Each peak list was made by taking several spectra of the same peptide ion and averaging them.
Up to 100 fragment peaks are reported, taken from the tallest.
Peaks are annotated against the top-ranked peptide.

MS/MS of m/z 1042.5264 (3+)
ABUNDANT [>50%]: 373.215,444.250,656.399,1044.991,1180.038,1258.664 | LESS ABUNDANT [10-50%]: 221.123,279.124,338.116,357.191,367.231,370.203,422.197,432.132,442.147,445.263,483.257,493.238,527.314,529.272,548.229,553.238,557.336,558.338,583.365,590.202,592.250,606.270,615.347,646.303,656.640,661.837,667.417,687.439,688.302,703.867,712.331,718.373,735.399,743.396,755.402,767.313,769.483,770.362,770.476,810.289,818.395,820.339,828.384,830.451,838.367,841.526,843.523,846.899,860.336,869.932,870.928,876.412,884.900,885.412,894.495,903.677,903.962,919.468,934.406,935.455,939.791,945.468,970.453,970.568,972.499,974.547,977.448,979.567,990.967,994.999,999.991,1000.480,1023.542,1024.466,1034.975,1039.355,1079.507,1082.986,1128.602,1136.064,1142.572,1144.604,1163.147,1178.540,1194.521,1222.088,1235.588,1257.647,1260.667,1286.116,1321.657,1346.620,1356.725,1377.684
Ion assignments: 373.215 y3, 444.250 y4, 656.399 y6, 838.367 b8, 769.483 y7, 1079.507 b10, 820.339 b8-H2O, 755.402 y14-NH3++, 1257.647 y11, 770.476 y7 13C, 1128.602 y10, 1136.064 y20-NH3++, 735.399 y13++, 1144.604 y20++, 1321.657 b12, 1356.725 y12, 557.336 y5
ID: TATFC[+57.0215]SGILQQ[+0.9840]LDYGLVEC[+57.0215]QALVLAPTR [0.70]; or TATFC[+57.0215]SGILQ[+0.9840]QLDYGLVEC[+57.0215]QALVLAPTR [0.15]
Species: Zea mays

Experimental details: The sample was taken from Zea mays. The fragments were produced by CID.